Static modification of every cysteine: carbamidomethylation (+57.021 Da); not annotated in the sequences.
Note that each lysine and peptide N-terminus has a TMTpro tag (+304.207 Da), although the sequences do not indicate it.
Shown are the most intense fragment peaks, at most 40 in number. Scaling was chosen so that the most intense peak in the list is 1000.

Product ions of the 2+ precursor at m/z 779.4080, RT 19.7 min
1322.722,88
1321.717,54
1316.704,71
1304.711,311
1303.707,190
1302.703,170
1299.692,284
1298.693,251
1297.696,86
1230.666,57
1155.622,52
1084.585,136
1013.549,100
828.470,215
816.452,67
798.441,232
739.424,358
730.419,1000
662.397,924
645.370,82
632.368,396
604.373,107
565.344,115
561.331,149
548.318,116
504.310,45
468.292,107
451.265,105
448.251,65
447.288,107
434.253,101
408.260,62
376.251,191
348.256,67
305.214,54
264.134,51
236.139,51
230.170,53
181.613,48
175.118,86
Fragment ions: {"175.118": "y(1)", "468.292": "y(4)", "565.344": "y(5)", "662.397": "y(6)", "376.251": "b(1)", "447.288": "b(2)", "504.310": "b(3)", "561.331": "b(4)", "632.368": "b(5)", "451.265": "y(4)-17", "548.318": "y(5)-17", "645.370": "y(6)-17", "828.470": "y(8)-98", "1013.549": "y(11)-98", "1084.585": "y(12)-98", "798.441": "b(7)-98", "348.256": "a(1)", "604.373": "a(5)", "730.419": "p-98^2+", "305.214": "whole tag"}
Sequences that fit:
1. AAGGAPS[Phospho]PPPPVR: 99%
Molecular formula: C60[13C]7H110N17[15N]2O21P | Mass error: -1.4 ppm | Intensity explained: 64% | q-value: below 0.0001 | From protein: TBC1 domain family member 10B (TBC1D10B, Q4KMP7) | Residues: 672-684 | Organism: Homo sapiens

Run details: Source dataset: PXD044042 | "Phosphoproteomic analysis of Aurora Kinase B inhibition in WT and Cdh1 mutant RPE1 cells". Source species: Homo sapiens. Conditions of this sample: strain: RPE1; material: cells; tmt mix: wild type and Cdh1 mutant, barasertib and untreated. Proteins were subjected to digestion with trypsin. Which instrument and fragmentation? Orbitrap Eclipse and HCD.